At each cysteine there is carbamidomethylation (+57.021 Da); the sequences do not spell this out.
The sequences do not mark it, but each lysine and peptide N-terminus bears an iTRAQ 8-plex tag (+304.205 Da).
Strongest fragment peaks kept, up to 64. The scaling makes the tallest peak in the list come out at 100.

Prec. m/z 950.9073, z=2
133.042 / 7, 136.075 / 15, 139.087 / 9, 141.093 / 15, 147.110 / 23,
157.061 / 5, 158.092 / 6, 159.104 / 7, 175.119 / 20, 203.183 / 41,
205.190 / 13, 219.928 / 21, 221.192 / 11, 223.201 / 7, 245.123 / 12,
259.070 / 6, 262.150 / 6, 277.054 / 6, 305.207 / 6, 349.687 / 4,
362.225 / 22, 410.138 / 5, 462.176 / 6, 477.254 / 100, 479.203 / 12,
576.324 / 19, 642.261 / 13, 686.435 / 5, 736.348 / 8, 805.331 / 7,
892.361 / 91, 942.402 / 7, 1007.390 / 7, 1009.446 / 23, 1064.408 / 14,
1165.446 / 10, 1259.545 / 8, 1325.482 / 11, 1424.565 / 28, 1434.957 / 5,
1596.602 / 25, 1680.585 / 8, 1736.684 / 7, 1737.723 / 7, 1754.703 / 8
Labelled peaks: 477.254 [b2], 892.361 [y7], 1424.565 [y12], 1009.446 [b7], 175.119 [y1], 576.324 [b3], 136.075 [immonium Y], 1064.408 [y9], 642.261 [y5], 479.203 [y4], 245.123 [y2-NH3], 1325.482 [y11], 1165.446 [y10], 736.348 [b4], 1259.545 [b9], 133.042 [immonium C(cam)], 942.402 [p-NH3^2], 805.331 [y6], 1007.390 [y8], 262.150 [y2], 462.176 [y4-NH3], 158.092 [y1-NH3]
Candidates, best first:
1. GDVCTGN(deam)SYYGCSR (almost certain, 99%)
Mods: deamidation on N7 | Monoisotopic mass: 1899.8034 Da | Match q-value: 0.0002 | Neutral mass: 1899.800 Da

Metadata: The sample was prepared from Penaeus vannamei. Experimental condition: material: hepatopancreas; treatment: white spot syndrome virus infection; time: 12 h post infection. Protein cleavage by trypsin. MS/MS acquired on Q Exactive HF.